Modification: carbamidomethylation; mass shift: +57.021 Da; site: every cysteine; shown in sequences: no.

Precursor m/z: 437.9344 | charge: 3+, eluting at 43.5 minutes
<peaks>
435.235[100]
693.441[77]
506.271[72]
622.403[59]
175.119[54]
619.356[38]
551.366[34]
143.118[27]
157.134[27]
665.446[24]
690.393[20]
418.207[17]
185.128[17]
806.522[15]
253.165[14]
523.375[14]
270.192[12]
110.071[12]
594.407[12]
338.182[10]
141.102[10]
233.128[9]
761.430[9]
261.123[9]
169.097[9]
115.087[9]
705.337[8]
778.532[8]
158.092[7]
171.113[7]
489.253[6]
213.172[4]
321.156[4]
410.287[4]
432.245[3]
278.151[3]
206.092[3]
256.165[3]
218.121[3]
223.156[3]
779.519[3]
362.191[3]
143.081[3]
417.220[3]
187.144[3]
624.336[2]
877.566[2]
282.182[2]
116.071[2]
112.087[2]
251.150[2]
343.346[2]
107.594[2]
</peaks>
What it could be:
- IRPAIAALAPYR, very strong, 99%
PTMs: none; Molecular formula: C61H102N18O14; Share of listed intensity explained: 87%; Measured neutral mass: 1310.781 Da; Residues whose order the peaks leave open: I1-R2, P3-I5
Explained peaks: 112.09 = R-NH3 immonium | 115.09 = int(AA-CO) | 141.10 = int(PA-CO) | 143.08 = int(AA) | 157.13 = int(AI-CO) | 158.09 = y1-NH3 | 169.10 = int(PA) | 175.12 = y1 | 185.13 = int(AI) | 218.12 = y3^2+ | 233.13 = int(PY-CO) | 253.17 = b2-NH3 | 256.17 = int(AIA) | 261.12 = int(PY) | 270.19 = b2 | 282.18 = int(PAI) | 321.16 = y2-NH3 | 338.18 = y2 | 418.21 = y3-NH3 | 435.24 = y3 | 506.27 = y4 | 523.38 = a5 | 551.37 = b5 | 594.41 = a6 | 619.36 = y5 | 622.40 = b6 | 665.45 = a7 | 690.39 = y6 | 693.44 = b7 | 761.43 = y7 | 778.53 = a8 | 806.52 = b8 | 877.57 = b9

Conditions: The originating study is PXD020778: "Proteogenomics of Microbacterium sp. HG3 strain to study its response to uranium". Sample: Microbacterium sp. Recorded for this sample: strain: HG3. The digestion used trypsin. Data were collected on Q Exactive HF.